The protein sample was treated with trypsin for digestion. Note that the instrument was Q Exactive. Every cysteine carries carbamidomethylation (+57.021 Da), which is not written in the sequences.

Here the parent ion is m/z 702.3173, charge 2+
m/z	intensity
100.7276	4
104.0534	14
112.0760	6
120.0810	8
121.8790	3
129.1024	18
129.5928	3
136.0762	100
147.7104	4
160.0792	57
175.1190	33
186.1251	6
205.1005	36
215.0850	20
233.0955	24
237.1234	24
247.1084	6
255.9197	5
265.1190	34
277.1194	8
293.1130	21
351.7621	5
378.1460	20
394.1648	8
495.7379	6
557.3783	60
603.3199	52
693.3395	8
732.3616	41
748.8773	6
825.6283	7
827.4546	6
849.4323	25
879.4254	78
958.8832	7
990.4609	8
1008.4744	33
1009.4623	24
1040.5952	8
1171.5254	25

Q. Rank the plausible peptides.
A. MTYEFEGKNER
Reliability: 0.99

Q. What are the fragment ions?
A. 104.05 (imm M), 120.08 (imm F), 136.08 (imm Y), 175.12 (y1+), 186.13 (internal GK), 205.10 (a2+), 215.09 (b2-H2O+), 233.10 (b2+), 237.12 (internal TY-CO), 247.11 (internal TY-H2O), 265.12 (internal TY), 277.12 (internal EF), 293.11 (internal YE), 378.15 (b3-H2O+), 495.74 (y8-H2O++), 603.32 (y5+), 732.36 (y6+), 879.43 (y7+), 990.46 (y8-H2O+), 1008.47 (y8+), 1171.53 (y9+)

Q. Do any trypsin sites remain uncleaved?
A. Cleavage did not occur after K8; the total is 1.

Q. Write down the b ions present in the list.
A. b2.

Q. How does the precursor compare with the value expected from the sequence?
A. The calculated value is m/z 702.3166, and the resulting error is +0.9 ppm.

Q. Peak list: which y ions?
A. y1, y5, y6, y7, y8 and y9.